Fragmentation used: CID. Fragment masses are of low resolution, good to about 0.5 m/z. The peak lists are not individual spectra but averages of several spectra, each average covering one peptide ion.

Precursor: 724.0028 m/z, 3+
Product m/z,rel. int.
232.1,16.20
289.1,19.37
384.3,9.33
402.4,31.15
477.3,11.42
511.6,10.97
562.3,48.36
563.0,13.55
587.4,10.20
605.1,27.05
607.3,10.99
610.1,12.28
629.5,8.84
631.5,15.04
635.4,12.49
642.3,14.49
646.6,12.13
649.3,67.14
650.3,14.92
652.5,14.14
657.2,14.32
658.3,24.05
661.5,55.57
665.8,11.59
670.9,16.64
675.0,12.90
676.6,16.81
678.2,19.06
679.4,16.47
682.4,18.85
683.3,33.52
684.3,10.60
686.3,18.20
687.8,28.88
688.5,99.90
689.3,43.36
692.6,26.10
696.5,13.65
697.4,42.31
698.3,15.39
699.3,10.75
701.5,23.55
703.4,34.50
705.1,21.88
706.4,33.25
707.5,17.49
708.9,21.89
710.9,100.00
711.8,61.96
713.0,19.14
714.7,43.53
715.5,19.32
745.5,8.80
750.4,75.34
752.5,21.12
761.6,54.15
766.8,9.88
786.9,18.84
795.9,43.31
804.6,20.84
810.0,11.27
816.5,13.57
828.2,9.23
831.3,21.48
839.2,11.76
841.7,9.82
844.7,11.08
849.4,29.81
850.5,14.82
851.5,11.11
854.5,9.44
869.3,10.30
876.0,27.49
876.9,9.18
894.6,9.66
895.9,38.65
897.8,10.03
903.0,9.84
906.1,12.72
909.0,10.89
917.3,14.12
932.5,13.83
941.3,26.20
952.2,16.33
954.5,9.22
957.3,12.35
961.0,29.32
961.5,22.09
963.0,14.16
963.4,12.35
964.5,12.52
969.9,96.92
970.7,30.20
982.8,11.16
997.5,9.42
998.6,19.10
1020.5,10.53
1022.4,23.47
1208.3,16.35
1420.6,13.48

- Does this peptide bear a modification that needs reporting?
  Yes, namely oxidation on M2, carbamidomethylation on C7 and carbamidomethylation on C16.

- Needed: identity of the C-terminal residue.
  The residue is arginine (R).

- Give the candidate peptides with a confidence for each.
  TM(ox)VEQSC(cam)GIADLVTSC(cam)LGGR
Probability: 99%

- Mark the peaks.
  232.1 -> y2, 289.1 -> y3, 402.4 -> y4, 562.3 -> y5, 649.3 -> y6, 750.4 -> y7, 849.4 -> y8, 631.5 -> y12++, 961.5 -> y18++, 477.3 -> b4, 1022.4 -> b9, 661.5 -> b12++, 1420.6 -> b13, 710.9 -> b13++, 761.6 -> b14++, 969.9 -> b18++, 998.6 -> b19++, 752.5 -> b14-H2O++, 795.9 -> b15-H2O++, 876.0 -> b16-H2O++, 650.3 -> y6 isotope, 850.5 -> y8 isotope